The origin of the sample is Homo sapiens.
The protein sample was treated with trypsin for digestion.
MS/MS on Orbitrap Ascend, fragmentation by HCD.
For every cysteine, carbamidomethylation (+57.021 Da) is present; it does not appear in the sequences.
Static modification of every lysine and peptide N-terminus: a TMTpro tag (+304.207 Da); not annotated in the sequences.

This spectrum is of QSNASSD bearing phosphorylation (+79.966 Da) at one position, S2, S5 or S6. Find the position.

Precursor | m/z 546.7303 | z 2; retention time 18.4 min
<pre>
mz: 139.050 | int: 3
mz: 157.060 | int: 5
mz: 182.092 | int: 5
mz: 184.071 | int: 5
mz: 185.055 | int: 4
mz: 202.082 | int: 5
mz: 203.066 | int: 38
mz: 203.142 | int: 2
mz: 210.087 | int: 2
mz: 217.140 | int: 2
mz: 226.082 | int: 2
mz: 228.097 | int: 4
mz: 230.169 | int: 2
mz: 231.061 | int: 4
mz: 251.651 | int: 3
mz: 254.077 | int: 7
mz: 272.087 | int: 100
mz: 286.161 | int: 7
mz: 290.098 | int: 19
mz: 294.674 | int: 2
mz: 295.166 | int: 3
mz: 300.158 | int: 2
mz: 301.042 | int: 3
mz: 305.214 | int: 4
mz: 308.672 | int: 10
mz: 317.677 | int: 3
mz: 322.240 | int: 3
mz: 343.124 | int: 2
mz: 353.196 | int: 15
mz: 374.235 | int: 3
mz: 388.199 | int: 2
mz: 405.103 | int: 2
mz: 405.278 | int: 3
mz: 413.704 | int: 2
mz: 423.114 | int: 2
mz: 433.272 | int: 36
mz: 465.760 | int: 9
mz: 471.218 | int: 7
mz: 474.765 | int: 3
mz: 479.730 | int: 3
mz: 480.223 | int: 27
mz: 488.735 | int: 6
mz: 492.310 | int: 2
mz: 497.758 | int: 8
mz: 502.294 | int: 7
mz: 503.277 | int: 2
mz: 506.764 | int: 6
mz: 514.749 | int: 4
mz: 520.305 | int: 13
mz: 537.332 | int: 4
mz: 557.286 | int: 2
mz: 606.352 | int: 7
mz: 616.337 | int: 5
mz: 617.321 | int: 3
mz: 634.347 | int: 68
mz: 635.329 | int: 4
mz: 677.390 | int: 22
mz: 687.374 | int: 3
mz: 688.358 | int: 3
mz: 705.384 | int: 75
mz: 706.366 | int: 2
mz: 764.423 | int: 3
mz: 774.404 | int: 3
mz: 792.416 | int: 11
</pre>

Localization to S6 is in line with y2 at 301.042 and b5 at 792.416; localization to S5 is not. ion(s): b2 at 520.305, b3 at 634.347 and b4 at 705.384 | fits: S6 | does not fit: S2. QSNASS[+79.9663]D, with S6 as the site.

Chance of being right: 0.99
Fragment ions: 184.071 (internal SN-H2O), 202.082 (internal SN), 203.066 (y2-H3PO4), 290.098 (y3-H3PO4), 301.042 (y2), 305.214 (cleaved tag), 405.278 (a1), 433.272 (b1), 492.310 (a2), 502.294 (b2-H2O), 503.277 (b2-NH3), 520.305 (b2), 606.352 (a3), 616.337 (b3-H2O), 617.321 (b3-NH3), 634.347 (b3), 677.390 (a4), 687.374 (b4-H2O), 688.358 (b4-NH3), 705.384 (b4), 764.423 (a5), 774.404 (b5-H2O), 792.416 (b5)